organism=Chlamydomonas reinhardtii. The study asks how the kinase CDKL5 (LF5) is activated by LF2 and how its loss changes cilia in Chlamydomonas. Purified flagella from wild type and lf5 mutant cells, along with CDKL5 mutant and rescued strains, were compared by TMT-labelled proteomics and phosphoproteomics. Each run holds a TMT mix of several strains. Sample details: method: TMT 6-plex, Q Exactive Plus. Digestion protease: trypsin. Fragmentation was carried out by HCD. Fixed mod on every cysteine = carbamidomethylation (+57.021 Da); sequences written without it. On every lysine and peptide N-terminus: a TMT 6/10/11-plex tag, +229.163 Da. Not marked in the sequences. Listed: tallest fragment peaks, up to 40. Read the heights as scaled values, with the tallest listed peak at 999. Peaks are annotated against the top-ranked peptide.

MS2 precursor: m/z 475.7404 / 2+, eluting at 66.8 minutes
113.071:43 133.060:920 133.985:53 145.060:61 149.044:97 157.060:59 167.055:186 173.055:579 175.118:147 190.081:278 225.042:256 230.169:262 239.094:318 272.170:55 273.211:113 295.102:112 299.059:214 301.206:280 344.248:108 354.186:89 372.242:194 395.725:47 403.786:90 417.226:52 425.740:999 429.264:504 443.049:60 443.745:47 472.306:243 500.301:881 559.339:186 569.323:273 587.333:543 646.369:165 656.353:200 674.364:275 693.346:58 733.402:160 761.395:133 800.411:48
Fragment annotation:
- y1, 133.060
- y2, 190.081
- b1, 301.206
- b2, 372.242
- b3, 429.264
- b4, 500.301
- b5, 587.333
- b6, 674.364
- b7, 761.395
- y2-NH3, 173.055
- b5-H2O, 569.323
- b6-H2O, 656.353
- b8-H2O, 800.411
- a1, 273.211
- a2, 344.248
- a4, 472.306
- a5, 559.339
- a6, 646.369
- a7, 733.402
- internal SG, 145.060
- whole tag, 230.169
Assignment: AAGASSSGN
P(correct): 99%
Runners-up: nothing close
Explained intensity: 68% | Protein: AAA+ ATPase domain-containing protein (CHLRE_06g297850v5, A0A2K3DQQ4) | Protein positions: 6142-6150 | Species: Chlamydomonas reinhardtii | Residues the ladder does not order: none